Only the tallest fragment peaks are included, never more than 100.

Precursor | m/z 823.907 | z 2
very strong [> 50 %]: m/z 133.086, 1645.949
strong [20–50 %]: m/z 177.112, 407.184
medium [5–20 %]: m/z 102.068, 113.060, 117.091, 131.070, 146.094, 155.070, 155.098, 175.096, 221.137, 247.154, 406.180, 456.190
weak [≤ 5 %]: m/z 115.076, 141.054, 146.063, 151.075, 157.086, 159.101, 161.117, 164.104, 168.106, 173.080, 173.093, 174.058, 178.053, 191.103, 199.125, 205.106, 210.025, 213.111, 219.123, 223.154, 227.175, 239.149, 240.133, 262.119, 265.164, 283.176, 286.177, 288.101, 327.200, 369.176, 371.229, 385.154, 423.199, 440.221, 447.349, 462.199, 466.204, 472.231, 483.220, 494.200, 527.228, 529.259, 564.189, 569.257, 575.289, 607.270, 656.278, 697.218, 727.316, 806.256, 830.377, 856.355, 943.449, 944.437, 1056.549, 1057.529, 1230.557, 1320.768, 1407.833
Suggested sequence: (+42.01)-MNPAAEAEFNILLAT
Probability correct: 90%
Also possible: none
Theoretical neutral mass: 1645.8022 Da
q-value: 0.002
Source protein: Nicotinamide phosphoribosyltransferase (NAMPT, P43490)
Measured neutral mass: 1645.799 Da
Stretches of unproven order: F9-I11, A14-T15
Peaks accounted for: 146.063 a1; 173.093 y2-H2O; 174.058 b1; 191.103 y2; 286.177 y3-H2O; 288.101 b2; 385.154 b3; 456.190 b4; 527.228 b5; 656.278 b6; 727.316 b7; 856.355 b8; 1230.557 b11

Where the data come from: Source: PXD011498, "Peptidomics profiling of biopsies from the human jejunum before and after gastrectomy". The sample was prepared from Homo sapiens. Sample conditions: material: jejunum biopsy tissue; extract: peptides, guanidine HCl homogenate, acetonitrile precipitation, HLB solid phase extraction, reduced and alkylated. Sample preparation did not include digestion with a protease. Data acquired on Q Exactive.